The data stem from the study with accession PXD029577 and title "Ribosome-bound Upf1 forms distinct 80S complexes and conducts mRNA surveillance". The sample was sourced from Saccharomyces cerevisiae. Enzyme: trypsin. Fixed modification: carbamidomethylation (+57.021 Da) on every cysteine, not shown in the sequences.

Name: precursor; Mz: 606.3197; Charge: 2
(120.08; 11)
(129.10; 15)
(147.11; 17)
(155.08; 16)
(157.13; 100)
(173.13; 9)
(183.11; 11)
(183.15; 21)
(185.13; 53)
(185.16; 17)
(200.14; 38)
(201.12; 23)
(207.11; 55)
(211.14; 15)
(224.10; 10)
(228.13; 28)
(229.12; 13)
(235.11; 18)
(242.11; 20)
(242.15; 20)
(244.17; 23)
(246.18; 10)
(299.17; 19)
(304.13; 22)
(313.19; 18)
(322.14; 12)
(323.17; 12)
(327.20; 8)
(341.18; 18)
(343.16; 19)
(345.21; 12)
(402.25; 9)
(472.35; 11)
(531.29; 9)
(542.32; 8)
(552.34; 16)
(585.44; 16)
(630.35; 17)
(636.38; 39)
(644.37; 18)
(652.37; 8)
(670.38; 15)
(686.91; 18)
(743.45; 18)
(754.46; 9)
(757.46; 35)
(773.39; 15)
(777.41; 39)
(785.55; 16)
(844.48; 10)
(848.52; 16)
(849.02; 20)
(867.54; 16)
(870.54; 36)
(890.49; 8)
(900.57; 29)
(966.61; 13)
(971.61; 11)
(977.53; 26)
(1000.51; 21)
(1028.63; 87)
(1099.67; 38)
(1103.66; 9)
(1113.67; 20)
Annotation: [(147.11, "y1 +K"), (244.17, "y2 +P"), (630.35, "y6"), (777.41, "y7 +F"), (890.49, "y8 +I"), (977.53, "y9 +S"), (235.11, "b2 +SF"), (322.14, "b3 +S"), (129.10, "y1-H2O"), (304.13, "b3-H2O"), (207.11, "a2"), (120.08, "imm F")]
Shortlist:
1. SFSIFASDLPK, probability 99%
Molecular formula: C57H86N12O17; Precursor error: +1.2 ppm; Share of listed intensity explained: 19%; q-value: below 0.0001; Species: Saccharomyces cerevisiae; Measured neutral mass: 1210.625 Da; Order not shown by the fragments: S1-F2, A6-L9
Probably mixed in: LAGADTVLLIVK [z=2] - b2 185.13, b3 242.15, y2 246.18, b4 313.19, y4 472.35, y5 585.44, y7 785.55, y8 900.57, y9 971.61, y10 1028.63, y11 1099.67